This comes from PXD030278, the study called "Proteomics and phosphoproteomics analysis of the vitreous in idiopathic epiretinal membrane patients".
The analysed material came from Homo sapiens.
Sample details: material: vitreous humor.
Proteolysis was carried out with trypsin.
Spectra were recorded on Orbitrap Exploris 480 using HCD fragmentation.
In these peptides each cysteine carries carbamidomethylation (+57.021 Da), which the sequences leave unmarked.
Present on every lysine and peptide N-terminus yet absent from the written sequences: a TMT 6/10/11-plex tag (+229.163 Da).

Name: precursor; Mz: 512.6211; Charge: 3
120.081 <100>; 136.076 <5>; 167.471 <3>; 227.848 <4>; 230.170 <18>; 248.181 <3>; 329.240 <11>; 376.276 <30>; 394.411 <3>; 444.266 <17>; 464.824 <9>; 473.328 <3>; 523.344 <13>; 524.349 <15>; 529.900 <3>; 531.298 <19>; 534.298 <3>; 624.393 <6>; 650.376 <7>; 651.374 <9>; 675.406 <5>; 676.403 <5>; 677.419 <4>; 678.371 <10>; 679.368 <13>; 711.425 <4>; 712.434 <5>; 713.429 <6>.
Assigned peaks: 120.081 immonium F, 230.170 whole tag, 329.240 b1, 376.276 y1, 444.266 b2, 523.344 y2, 531.298 b3, 624.393 y3, 650.376 a4, 678.371 b4, 711.425 y4
Putative peptide: VN(deam)SFFSTFK
Posterior probability: 0.99
Modified residues: deamidation on N2
Calculated monoisotopic mass: 1534.8437 Da
Bond coverage: 8 of 8
Observed mass: 1534.841 Da
Residues the ladder does not order: none